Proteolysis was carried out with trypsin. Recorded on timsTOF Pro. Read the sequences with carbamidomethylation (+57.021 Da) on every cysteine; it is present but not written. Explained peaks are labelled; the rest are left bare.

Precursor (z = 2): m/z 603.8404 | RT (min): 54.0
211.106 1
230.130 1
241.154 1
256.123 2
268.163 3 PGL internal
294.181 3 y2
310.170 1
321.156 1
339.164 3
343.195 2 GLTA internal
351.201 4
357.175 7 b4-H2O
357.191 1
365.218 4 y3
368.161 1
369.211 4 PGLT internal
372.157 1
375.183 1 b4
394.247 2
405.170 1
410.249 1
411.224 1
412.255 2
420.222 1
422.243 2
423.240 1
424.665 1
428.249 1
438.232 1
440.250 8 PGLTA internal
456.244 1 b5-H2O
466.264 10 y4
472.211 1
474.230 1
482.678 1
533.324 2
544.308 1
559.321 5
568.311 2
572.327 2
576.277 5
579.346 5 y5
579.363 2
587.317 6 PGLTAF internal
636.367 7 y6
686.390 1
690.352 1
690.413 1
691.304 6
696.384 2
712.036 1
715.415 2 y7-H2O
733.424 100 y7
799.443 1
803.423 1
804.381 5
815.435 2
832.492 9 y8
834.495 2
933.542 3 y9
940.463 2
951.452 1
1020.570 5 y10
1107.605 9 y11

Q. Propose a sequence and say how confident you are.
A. VSSTVPGLTAFK (0.99)

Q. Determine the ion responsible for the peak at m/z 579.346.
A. The peak at m/z 579.346 is the ion y5, which here means the last 5 residues (LTAFK), charge 1+.

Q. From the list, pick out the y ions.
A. y2, y3, y4, y5, y6, y7, y8, y9, y10 and y11.

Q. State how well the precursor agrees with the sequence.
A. The error is +0.5 ppm relative to the theoretical m/z of 603.8401.

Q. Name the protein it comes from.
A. Metalloproteinase inhibitor 4 (A0A8C1PPR3, Cyprinus carpio), residues 36 to 47.